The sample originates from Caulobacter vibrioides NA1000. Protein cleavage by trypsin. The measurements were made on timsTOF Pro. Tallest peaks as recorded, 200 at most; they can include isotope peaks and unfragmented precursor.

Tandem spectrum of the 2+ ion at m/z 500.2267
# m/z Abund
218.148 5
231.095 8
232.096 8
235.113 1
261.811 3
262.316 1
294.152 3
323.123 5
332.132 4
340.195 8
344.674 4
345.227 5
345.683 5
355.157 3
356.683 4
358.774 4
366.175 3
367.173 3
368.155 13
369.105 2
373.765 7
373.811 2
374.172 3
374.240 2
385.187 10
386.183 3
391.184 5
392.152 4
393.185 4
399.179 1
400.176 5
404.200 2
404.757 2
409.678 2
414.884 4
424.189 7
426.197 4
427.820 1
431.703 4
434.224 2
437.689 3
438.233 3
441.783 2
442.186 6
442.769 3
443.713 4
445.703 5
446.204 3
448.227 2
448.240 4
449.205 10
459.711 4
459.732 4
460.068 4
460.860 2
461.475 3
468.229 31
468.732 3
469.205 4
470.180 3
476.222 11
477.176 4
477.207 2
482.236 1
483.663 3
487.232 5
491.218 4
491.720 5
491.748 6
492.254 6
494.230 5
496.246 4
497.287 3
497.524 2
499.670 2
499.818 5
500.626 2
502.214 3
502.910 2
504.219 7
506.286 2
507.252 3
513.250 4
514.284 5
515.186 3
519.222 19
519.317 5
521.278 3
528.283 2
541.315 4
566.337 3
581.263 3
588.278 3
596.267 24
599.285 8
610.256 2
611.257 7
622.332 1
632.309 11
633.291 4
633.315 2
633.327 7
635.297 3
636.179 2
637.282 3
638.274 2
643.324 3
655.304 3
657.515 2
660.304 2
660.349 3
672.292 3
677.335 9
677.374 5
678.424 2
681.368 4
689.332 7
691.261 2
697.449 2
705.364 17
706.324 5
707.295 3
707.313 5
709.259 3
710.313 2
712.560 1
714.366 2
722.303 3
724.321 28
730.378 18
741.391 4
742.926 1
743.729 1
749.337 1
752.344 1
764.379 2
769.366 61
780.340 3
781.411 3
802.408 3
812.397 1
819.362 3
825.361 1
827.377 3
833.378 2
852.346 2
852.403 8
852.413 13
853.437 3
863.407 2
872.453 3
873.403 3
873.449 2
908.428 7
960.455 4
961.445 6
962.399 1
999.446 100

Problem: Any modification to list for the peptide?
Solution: Yes. The peptide carries the following: oxidation on M1.

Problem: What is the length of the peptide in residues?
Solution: A total of 8 residues.

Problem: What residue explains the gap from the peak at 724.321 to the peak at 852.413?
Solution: Gap of 128.092 observed, consistent with residue mass 128.095 for lysine (K).

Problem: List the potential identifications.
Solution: M(ox)KQDIHPD (almost certain, 99%)

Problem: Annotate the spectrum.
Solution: 769.366 b6, 468.229 prec-CH4SO 2+, 724.321 y6, 596.267 y5, 519.222 b4, 705.364 b6-CH4SO, 852.413 y7, 368.155 y3, 632.309 b5, 385.187 b6 2+, 231.095 y2, 340.195 b3-CH4SO, 706.324 y6-H2O, 491.720 prec-NH3 2+, 491.218 prec-H2O 2+, 366.175 DIH internal, 707.295 y6-NH3, 386.183 b3-H2O, 468.732 prec-CH4SO 2+ M+1, 633.315 b5 M+1, 404.200 b3, 752.344 b6-NH3

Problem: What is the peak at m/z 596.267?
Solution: The ion y5 accounts for m/z 596.267: the last 5 residues (DIHPD), charge 1+.

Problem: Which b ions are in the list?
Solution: b3, b4, b5 and b6.

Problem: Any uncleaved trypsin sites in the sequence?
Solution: Number missed: 1, directly after K2.